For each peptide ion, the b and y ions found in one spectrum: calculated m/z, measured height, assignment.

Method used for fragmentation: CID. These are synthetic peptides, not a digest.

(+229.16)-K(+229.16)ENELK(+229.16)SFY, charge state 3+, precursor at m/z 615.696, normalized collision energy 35
	[294.22,869] b1 2+
	[358.74,8259] b2 2+
	[416.18,5652] y3
	[480.28,9999] b4 2+
	[536.82,4782] b5 2+
	[587.43,869] b1
	[629.83,435] y8 2+
	[715.45,3477] b6 2+
	[716.47,869] b2
	[758.97,1304] b7 2+
	[773.44,4347] y4
	[830.51,869] b3
	[832.50,435] b8 2+
	[886.52,5652] y5
	[959.56,869] b4
	[1015.57,2173] y6
	[1072.64,1304] b5
	[1129.61,3044] y7
	[1258.65,1304] y8

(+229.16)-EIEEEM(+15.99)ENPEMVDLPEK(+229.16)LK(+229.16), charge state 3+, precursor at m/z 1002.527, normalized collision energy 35
	[359.21,700] b1
	[376.28,700] y1
	[423.81,700] y3 2+
	[472.30,500] b2
	[488.33,300] y4 2+
	[489.36,700] y2
	[536.86,3000] y5 2+
	[593.40,9999] y6 2+
	[601.34,900] b3
	[650.92,600] y7 2+
	[700.45,700] y8 2+
	[730.38,1500] b4
	[765.97,900] y9 2+
	[830.49,200] y10 2+
	[846.62,500] y3
	[859.42,1600] b5
	[879.02,2400] y11 2+
	[936.04,1800] y12 2+
	[975.66,1999] y4
	[1006.46,200] b6
	[1072.71,5400] y5
	[1074.08,2199] y14 2+
	[1135.50,1100] b7
	[1138.60,500] y15 2+
	[1185.80,2600] y6
	[1203.12,800] y16 2+
	[1249.55,3899] b8
	[1259.11,1200] b17 2+
	[1267.64,400] y17 2+
	[1300.82,1700] y7
	[1315.65,1500] b18 2+
	[1324.18,400] y18 2+
	[1399.89,900] y8
	[1475.64,500] b10
	[1530.93,400] y9
	[1606.68,300] b11
	[1659.98,100] y10
	[1705.75,200] b12
	[1757.03,800] y11
	[1820.78,1600] b13
	[1871.07,100] y12
	[1933.86,300] b14

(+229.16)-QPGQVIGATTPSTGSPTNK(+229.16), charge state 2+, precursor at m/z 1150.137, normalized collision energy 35
	[358.23,1500] b1
	[376.28,500] y1
	[490.32,400] y2
	[512.30,300] b3
	[640.36,1200] b4
	[688.42,2300] y4
	[724.38,200] y13 2+
	[739.43,2300] b5
	[775.45,400] y5
	[830.46,100] y15 2+
	[832.47,1400] y6
	[852.51,2300] b6
	[909.54,1000] b7
	[933.52,900] y7
	[971.53,2900] y18 2+
	[980.57,1600] b8
	[1020.55,300] y8
	[1081.62,1400] b9
	[1117.61,9999] y9
	[1182.67,2099] b10
	[1218.65,1899] y10
	[1319.70,1999] y11
	[1366.75,300] b12
	[1390.74,800] y12
	[1447.76,3999] y13
	[1467.80,500] b13
	[1524.82,300] b14
	[1560.84,2099] y14
	[1611.85,1000] b15
	[1659.91,500] y15
	[1809.95,200] b17
	[1844.99,100] y17
	[1924.00,600] b18
	[1942.04,3000] y18

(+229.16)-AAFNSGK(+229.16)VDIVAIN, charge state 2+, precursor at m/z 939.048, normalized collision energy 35
	[372.24,100] b2
	[519.31,200] b3
	[567.84,300] b7 2+
	[617.37,500] b8 2+
	[633.36,200] b4
	[674.88,5297] b9 2+
	[720.39,100] b5
	[731.43,2600] b10 2+
	[780.96,5497] b11 2+
	[816.48,9999] b12 2+
	[873.02,6601] b13 2+
	[1134.67,100] b7
	[1233.74,100] b8
	[1348.76,200] b9
	[1560.92,100] b11

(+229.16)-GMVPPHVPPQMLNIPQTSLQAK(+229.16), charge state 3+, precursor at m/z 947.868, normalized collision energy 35
	[287.19,100] b1
	[376.28,800] y1
	[418.23,500] b2
	[424.74,400] b6 2+
	[447.31,400] y2
	[474.27,400] b7 2+
	[517.30,1800] b3
	[551.33,700] y8 2+
	[571.32,100] b9 2+
	[575.37,600] y3
	[607.87,200] y9 2+
	[614.35,200] b4
	[635.35,100] b10 2+
	[664.89,500] y10 2+
	[688.46,400] y4
	[700.87,400] b11 2+
	[711.41,100] b5
	[721.43,100] y11 2+
	[757.41,900] b12 2+
	[775.49,800] y5
	[786.95,200] y12 2+
	[814.44,3000] b13 2+
	[848.47,4599] b6
	[850.98,200] y13 2+
	[870.98,7900] b14 2+
	[876.54,900] y6
	[899.51,400] y14 2+
	[919.50,2800] b15 2+
	[983.53,300] b16 2+
	[997.57,1000] y16 2+
	[1004.59,400] y7
	[1034.06,400] b17 2+
	[1044.59,200] b8
	[1066.10,400] y17 2+
	[1077.57,200] b18 2+
	[1101.65,9999] y8
	[1134.12,300] b19 2+
	[1163.15,500] y19 2+
	[1198.15,300] b20 2+
	[1212.69,200] y20 2+
	[1214.73,900] y9
	[1233.66,700] b21 2+
	[1269.70,200] b10
	[1328.77,800] y10
	[1441.86,300] y11
	[1572.90,200] y12
	[1740.95,400] b14
	[1798.01,100] y14
	[1895.06,200] y15

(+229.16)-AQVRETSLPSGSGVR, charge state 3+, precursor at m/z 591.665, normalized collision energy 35
	[175.12,500] y1
	[301.21,400] b1
	[330.18,1600] y7 2+
	[331.21,200] y3
	[342.72,2500] b4 2+
	[407.24,900] b5 2+
	[418.24,300] y4
	[429.27,1300] b2
	[430.24,200] y9 2+
	[457.77,1000] b6 2+
	[475.26,1400] y5
	[480.76,200] y10 2+
	[501.28,2099] b7 2+
	[528.33,1500] b3
	[545.28,500] y11 2+
	[557.82,5297] b8 2+
	[562.29,1700] y6
	[606.35,400] b9 2+
	[623.33,300] y12 2+
	[649.87,1400] b10 2+
	[659.35,8998] y7
	[672.87,700] y13 2+
	[678.38,1000] b11 2+
	[721.89,1899] b12 2+
	[736.89,1200] y14 2+
	[750.40,9999] b13 2+
	[772.43,3200] y8
	[799.94,3200] b14 2+
	[813.48,100] b5
	[859.46,1000] y9
	[960.51,1300] y10
	[1001.56,200] b7
	[1089.55,900] y11
	[1114.64,600] b8

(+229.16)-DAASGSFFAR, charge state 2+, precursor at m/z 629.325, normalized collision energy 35
	[246.16,200] y2
	[342.68,200] y6 2+
	[345.20,7597] b1
	[393.22,500] y3
	[416.23,4499] b2
	[487.27,4299] b3
	[540.29,900] y4
	[574.30,2500] b4
	[631.32,200] b5
	[684.35,2199] y6
	[718.36,4899] b6
	[771.38,5297] y7
	[842.42,5000] y8
	[865.43,9198] b7
	[913.45,9999] y9
	[1012.49,5097] b8
	[1083.53,4499] b9

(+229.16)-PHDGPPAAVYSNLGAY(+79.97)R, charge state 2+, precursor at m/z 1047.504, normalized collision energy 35
	[418.15,100] y2
	[464.28,700] b2
	[486.76,100] b8 2+
	[489.19,300] y3
	[546.21,700] y4
	[561.75,200] y9 2+
	[579.31,9999] b3
	[617.82,300] b10 2+
	[632.79,200] y11 2+
	[636.33,900] b4
	[659.29,800] y5
	[661.34,100] b11 2+
	[718.36,100] b12 2+
	[729.84,300] y13 2+
	[733.38,200] b5
	[758.35,300] y14 2+
	[773.33,400] y6
	[774.90,600] b13 2+
	[803.41,400] b14 2+
	[815.87,400] y15 2+
	[830.44,600] b6
	[838.93,200] b15 2+
	[860.37,1200] y7
	[884.40,100] y16 2+
	[901.47,1400] b7
	[960.45,1000] b16 2+
	[972.51,1500] b8
	[1023.43,1800] y8
	[1071.58,1100] b9
	[1122.50,600] y9
	[1193.54,700] y10
	[1234.64,1100] b10
	[1264.57,500] y11
	[1361.62,1400] y12
	[1435.72,900] b12
	[1458.68,900] y13
	[1515.70,8197] y14
	[1548.80,700] b13
	[1605.82,100] b14
	[1630.73,700] y15
	[1767.79,100] y16
	[1919.89,400] b16

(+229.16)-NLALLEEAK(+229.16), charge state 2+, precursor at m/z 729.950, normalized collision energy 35
	[344.21,5698] b1
	[376.28,3401] y1
	[447.31,6699] y2
	[457.30,5898] b2
	[501.81,200] y7 2+
	[528.33,9999] b3
	[558.35,900] y8 2+
	[576.36,6000] y3
	[641.42,9999] b4
	[705.40,7699] y4
	[754.50,5400] b5
	[818.48,8598] y5
	[883.55,5400] b6
	[931.57,7001] y6
	[1002.60,6899] y7
	[1012.59,5400] b7
	[1083.62,2300] b8
	[1115.69,2700] y8

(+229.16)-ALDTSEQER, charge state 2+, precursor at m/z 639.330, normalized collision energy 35
	[301.21,1500] b1
	[304.16,300] y2
	[375.17,100] y6 2+
	[414.29,1300] b2
	[432.22,2400] y3
	[489.23,100] y8 2+
	[529.32,9999] b3
	[561.26,500] y4
	[648.29,600] y5
	[717.40,1000] b5
	[749.34,9901] y6
	[846.44,3601] b6
	[864.37,1600] y7
	[974.50,1600] b7
	[977.45,1999] y8
	[1103.54,3701] b8

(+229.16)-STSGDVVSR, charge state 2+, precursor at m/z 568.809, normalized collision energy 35
	[175.12,500] y1
	[230.65,700] y4 2+
	[262.15,200] y2
	[317.20,500] b1
	[361.22,200] y3
	[418.25,300] b2
	[460.29,8998] y4
	[505.28,300] b3
	[562.30,100] b4
	[632.34,200] y6
	[677.33,9999] b5
	[719.37,500] y7
	[776.40,2199] b6
	[820.42,800] y8
	[875.47,1800] b7
	[962.50,900] b8

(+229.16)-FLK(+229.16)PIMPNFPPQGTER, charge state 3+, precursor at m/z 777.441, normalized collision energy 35
	[304.16,300] y2
	[344.17,200] y6 2+
	[377.24,1100] b1
	[392.70,900] y7 2+
	[424.29,4499] b3 2+
	[462.23,800] y4
	[472.82,600] b4 2+
	[490.32,1200] b2
	[529.36,9301] b5 2+
	[571.78,900] y10 2+
	[590.29,300] y5
	[594.88,9999] b6 2+
	[637.30,300] y11 2+
	[643.41,5497] b7 2+
	[687.34,1800] y6
	[693.85,300] y12 2+
	[700.43,6699] b8 2+
	[742.37,400] y13 2+
	[784.39,3701] y7
	[822.49,400] b10 2+
	[847.58,1800] b3
	[921.00,1500] y14 2+
	[931.46,1500] y8
	[935.05,200] b12 2+
	[944.63,100] b4
	[963.56,100] b13 2+
	[977.54,1500] y15 2+
	[1014.08,200] b14 2+
	[1045.51,600] y9
	[1057.72,1100] b5
	[1078.60,1500] b15 2+
	[1142.56,7997] y10
	[1188.76,2500] b6
	[1273.60,1200] y11
	[1386.68,100] y12
	[1399.85,300] b8
	[1483.74,1400] y13
	[1546.92,400] b9